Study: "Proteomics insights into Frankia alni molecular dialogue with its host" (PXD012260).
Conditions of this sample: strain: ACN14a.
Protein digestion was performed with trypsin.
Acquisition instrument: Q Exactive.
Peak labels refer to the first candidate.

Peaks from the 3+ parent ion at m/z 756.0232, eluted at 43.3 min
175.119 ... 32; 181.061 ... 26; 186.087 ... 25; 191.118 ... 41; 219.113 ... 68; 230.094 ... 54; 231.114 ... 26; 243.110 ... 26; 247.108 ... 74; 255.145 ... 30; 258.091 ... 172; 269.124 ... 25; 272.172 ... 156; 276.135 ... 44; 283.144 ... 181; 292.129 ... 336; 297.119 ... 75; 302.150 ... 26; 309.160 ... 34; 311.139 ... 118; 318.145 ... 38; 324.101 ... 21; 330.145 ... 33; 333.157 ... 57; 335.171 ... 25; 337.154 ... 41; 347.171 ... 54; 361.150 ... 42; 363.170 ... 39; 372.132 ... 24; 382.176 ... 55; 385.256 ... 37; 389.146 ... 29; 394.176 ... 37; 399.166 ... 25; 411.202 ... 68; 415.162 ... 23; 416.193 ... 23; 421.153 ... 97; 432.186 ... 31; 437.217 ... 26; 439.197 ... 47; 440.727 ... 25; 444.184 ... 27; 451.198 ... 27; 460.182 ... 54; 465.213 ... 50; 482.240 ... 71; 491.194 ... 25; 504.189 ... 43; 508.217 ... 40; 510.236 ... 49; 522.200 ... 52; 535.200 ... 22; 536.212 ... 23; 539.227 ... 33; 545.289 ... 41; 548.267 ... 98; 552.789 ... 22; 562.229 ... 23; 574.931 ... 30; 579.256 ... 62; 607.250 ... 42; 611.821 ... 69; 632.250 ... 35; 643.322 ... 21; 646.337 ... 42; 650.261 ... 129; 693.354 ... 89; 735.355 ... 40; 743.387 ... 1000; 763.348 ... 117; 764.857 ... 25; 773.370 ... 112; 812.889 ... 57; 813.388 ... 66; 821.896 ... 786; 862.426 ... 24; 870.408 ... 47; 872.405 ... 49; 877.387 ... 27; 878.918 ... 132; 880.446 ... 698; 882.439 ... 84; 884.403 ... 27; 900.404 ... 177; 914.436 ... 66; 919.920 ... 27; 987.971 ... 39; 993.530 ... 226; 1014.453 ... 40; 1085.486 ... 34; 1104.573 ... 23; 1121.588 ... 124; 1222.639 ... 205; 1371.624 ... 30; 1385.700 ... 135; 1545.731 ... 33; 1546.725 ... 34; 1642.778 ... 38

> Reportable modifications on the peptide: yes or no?
Yes, the following: carbamidomethylation on C8 and carbamidomethylation on C16.

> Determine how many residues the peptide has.
Residue count: 19.

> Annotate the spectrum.
- 175.12: y1+
- 186.09: internal AN
- 191.12: internal FA-CO
- 219.11: internal FA
- 230.09: internal PC[Carbamidomethyl]-CO
- 255.15: y2-NH3+
- 258.09: internal PC[Carbamidomethyl]
- 272.17: y2+
- 283.14: internal YF-CO
- 292.13: b3+
- 311.14: internal YF
- 324.10: internal C[Carbamidomethyl]Y
- 333.16: internal FAN
- 372.13: internal NPC[Carbamidomethyl]
- 382.18: internal AYF
- 385.26: y3+
- 411.20: a4+
- 421.15: internal PC[Carbamidomethyl]Y
- 439.20: b4+
- 440.73: y7++
- 482.24: a5+
- 510.24: b5+
- 522.20: internal PC[Carbamidomethyl]YT
- 535.20: internal NPC[Carbamidomethyl]Y
- 545.29: y4+
- 552.79: y9-NH3++
- 607.25: b6-NH3+
- 611.82: y10++
- 646.34: y5+
- 650.26: internal PC[Carbamidomethyl]YTQ
- 693.35: y11++
- 743.39: y6+
- 763.35: internal PC[Carbamidomethyl]YTQI
- 764.86: y12-NH3++
- 773.37: y12++
- 812.89: y13-H2O++
- 813.39: y13-NH3++
- 821.90: y13++
- 870.41: y14-NH3++
- 878.92: y14++
- 880.45: y7+
- 914.44: y15++
- 987.97: y16++
- 993.53: y8+
- 1121.59: y9+
- 1222.64: y10+
- 1385.70: y11+
- 1545.73: y12+
- 1546.73: y12+ M+1
- 1642.78: y13+

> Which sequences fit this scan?
  GAYFANPC[Carbamidomethyl]YTQIHPTC[Carbamidomethyl]IPR 0.99

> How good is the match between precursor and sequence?
The expected m/z is 756.0226, making the error +0.8 ppm.

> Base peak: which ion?
At m/z 743.387: y6+, corresponding to the last 6 residues (PTCIPR), charge 1+.